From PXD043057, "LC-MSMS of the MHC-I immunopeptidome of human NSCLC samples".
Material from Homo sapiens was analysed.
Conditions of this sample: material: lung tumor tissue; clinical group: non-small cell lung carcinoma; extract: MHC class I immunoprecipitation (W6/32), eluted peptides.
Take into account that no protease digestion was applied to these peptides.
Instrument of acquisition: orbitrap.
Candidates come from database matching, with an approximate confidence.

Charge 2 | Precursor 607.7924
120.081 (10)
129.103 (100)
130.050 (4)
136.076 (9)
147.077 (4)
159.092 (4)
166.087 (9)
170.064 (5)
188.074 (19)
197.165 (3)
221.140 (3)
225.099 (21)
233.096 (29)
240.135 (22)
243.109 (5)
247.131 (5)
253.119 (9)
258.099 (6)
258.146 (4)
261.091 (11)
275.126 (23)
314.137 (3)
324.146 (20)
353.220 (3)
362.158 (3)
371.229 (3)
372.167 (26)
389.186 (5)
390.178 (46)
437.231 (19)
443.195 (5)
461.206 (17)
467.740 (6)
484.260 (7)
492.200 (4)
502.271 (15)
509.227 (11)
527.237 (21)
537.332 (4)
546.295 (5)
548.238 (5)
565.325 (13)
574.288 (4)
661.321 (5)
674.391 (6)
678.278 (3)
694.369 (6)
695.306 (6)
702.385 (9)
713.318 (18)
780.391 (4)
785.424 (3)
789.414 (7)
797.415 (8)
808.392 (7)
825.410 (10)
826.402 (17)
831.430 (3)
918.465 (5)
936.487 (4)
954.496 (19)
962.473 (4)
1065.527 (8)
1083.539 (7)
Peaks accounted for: 166.09 [y1 +F], 253.12 [y2 +S], 390.18 [y3 +H], 527.24 [y4 +H], 713.32 [y5 +W], 826.40 [y6 +I], 954.50 [y7 +K], 1083.54 [y8 +E], 261.09 [b2 +ME], 389.19 [b3 +K], 502.27 [b4 +I], 825.41 [b6 +WH], 962.47 [b7 +H], 372.17 [y3-H2O], 509.23 [y4-H2O], 695.31 [y5-H2O], 936.49 [y7-H2O], 1065.53 [y8-H2O], 484.26 [b4-H2O], 233.10 [a2], 797.42 [a6], 225.10 [int HS], 240.14 [int EK-H2O], 247.13 [int HH-CO], 258.15 [int EK], 275.13 [int HH], 324.15 [int WH], 353.22 [int EKI-H2O], 362.16 [int HHS], 371.23 [int EKI], 437.23 [int IWH], 461.21 [int WHH], 548.24 [int WHHS], 565.33 [int KIWH], 574.29 [int IWHH], 120.08 [imm(F)], 159.09 [imm(W)]
Peptide call: MEKIWHHSF (99%)
Mods: none | Elemental formula: C57H79N15O13S | Calculated mass: 1213.5702 Da | Precursor error: -0.0 ppm | Intensity explained: 66% | Cleavages seen: 8 of 8 | Observed mass: 1213.570 Da